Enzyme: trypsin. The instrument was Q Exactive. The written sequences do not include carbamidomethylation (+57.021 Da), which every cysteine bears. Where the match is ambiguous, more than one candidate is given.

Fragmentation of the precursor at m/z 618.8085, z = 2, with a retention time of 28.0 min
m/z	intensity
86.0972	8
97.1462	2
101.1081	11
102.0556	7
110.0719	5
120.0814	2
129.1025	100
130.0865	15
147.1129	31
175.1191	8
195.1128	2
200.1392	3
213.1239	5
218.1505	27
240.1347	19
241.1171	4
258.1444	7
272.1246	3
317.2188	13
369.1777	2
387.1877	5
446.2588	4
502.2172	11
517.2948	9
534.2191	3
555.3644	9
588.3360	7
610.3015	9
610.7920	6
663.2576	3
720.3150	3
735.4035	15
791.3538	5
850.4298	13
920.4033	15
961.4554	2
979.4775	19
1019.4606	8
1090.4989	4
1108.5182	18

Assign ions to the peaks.
* 101.1081 = a1
* 102.0556 = imm. E
* 120.0814 = imm. F
* 129.1025 = y1-H2O
* 130.0865 = y1-NH3
* 147.1129 = y1
* 200.1392 = y2-H2O
* 218.1505 = y2
* 240.1347 = b2-H2O
* 241.1171 = b2-NH3
* 258.1444 = b2
* 272.1246 = int(AAE)
* 317.2188 = y3
* 369.1777 = b3-H2O
* 387.1877 = b3
* 446.2588 = y4
* 502.2172 = b4
* 517.2948 = y5
* 588.3360 = y6
* 610.3015 = precursor-NH3^2+
* 720.3150 = b6
* 735.4035 = y7
* 791.3538 = b7
* 850.4298 = y8
* 920.4033 = b8
* 961.4554 = y9-H2O
* 979.4775 = y9
* 1019.4606 = b9
* 1090.4989 = b10
* 1108.5182 = y10

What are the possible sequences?
KEEDFAAEVAK 0.99

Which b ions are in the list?
b2, b3, b4, b6, b7, b8, b9 and b10.

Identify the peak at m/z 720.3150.
Peak at m/z 720.3150, assigned b6: the first 6 residues (KEEDFA), charge 1+.

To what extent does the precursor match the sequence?
The calculated m/z is 618.8090, so the error is -0.8 ppm.

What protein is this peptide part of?
Elongation factor Ts (tsf, A1B8E8), residues 281 to 291.